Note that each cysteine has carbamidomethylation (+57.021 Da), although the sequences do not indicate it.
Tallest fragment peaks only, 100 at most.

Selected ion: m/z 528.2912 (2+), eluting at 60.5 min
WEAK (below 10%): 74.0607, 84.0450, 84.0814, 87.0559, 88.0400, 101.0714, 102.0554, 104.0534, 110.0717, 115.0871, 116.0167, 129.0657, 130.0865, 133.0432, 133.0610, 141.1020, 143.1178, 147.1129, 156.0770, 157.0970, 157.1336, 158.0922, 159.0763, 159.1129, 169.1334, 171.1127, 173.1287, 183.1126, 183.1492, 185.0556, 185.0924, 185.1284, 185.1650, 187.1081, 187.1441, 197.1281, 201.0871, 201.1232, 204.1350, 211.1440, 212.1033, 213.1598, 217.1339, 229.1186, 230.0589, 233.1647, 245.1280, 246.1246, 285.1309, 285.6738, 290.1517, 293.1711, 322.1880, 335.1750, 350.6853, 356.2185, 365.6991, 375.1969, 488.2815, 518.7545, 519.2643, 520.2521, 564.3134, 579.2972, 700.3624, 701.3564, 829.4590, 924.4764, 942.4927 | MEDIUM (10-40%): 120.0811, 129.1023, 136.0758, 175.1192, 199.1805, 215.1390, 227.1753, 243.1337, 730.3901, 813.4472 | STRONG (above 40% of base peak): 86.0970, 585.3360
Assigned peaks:
y1	175.1192
y3	375.1969
y4	488.2815
y5	585.3360
y5^2	293.1711
y6	700.3624
y6^2	350.6853
y7	813.4472
y8	942.4927
b2	243.1337
b3	356.2185
y1-NH3	158.0922
y8-H2O	924.4764
a2	215.1390
internal IA-CO	157.1336
internal PI-CO	183.1492
internal IA	185.1284
internal AE	201.0871
internal LD-CO	201.1232
internal PI	211.1440
internal LD	229.1186
Imm-E-H2O	84.0450
Imm-L/I	86.0970
Imm-D	88.0400
Imm-E	102.0554
Potential peptides:
1. LELDPIAER [99%]
Error: +1.9 ppm
Explained intensity: 58%
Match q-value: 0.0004
Order taken from the database: A7-E8

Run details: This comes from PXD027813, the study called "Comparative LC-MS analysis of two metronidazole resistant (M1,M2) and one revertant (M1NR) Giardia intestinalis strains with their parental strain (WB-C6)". organism=Giardia lamblia ATCC 50803. Sample details: material: trophozoite cells; medium: TYI-S-33; strain: WB-C6; genotype: parental, metronidazole sensitive. The digest was prepared with trypsin. Mass spectrometer: Q Exactive Plus. Fragmentation method: HCD.